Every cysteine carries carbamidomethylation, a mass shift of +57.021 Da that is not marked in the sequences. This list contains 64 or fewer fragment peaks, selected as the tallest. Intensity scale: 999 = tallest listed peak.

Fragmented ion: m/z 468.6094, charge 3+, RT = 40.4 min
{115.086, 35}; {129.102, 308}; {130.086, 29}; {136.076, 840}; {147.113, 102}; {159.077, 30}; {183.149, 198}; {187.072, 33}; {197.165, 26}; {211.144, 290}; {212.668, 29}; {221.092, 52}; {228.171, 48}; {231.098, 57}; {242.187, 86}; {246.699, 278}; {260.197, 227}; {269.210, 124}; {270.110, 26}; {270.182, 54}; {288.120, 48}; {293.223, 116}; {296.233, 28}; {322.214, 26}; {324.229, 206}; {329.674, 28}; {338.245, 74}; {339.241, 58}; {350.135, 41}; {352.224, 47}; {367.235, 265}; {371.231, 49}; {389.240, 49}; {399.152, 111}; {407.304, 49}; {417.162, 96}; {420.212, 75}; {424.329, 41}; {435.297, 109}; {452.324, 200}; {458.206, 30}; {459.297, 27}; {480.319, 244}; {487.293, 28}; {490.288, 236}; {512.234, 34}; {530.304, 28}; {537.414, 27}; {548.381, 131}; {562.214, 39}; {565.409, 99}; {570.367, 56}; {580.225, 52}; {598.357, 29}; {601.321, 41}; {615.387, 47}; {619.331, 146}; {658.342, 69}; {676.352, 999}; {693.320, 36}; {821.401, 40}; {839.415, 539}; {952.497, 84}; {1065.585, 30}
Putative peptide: LKPLIYGETEIK
Chance of being right: 99%
Calculated mass: 1402.8072 Da; Backbone bonds with an ion: 10 of 11; Precursor neutral mass: 1402.806 Da; Residues whose order the peaks leave open: L1-K2
Annotated peaks: 129.102 y1-18; 130.086 y1-17; 136.076 immonium Y; 147.113 y1; 159.077 GE-28 internal; 183.149 PL-28 internal; 187.072 GE internal; 211.144 PL internal; 221.092 YG internal; 231.098 ET internal; 242.187 b2; 260.197 y2; 270.110 GET-18 internal; 288.120 GET internal; 322.214 b3-17; 324.229 PLI internal; 329.674 y6-18^2; 339.241 b3; 350.135 YGE internal; 371.231 y3-18; 389.240 y3; 417.162 GETE internal; 420.212 y7^2; 424.329 a4; 435.297 b4-17; 452.324 b4; 487.293 PLIY internal; 490.288 y4; 537.414 a5; 548.381 b5-17; 565.409 b5; 601.321 y5-18; 619.331 y5; 658.342 y6-18; 676.352 y6; 821.401 y7-18; 839.415 y7; 952.497 y8; 1065.585 y9

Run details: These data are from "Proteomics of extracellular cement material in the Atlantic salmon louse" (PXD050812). organism=Lepeophtheirus salmonis. The study characterises major vault protein paralogues in the salmon louse and their expression across tissues. A single gel band at about 100 kDa from cement of adult female lice was analysed by proteomics to identify the protein. Sample details: material: cement (egg string material); time: adult female; extract: SDS-PAGE gel band at 100 kDa. Proteins were cut into peptides with trypsin. Acquisition: HCD on Orbitrap Eclipse.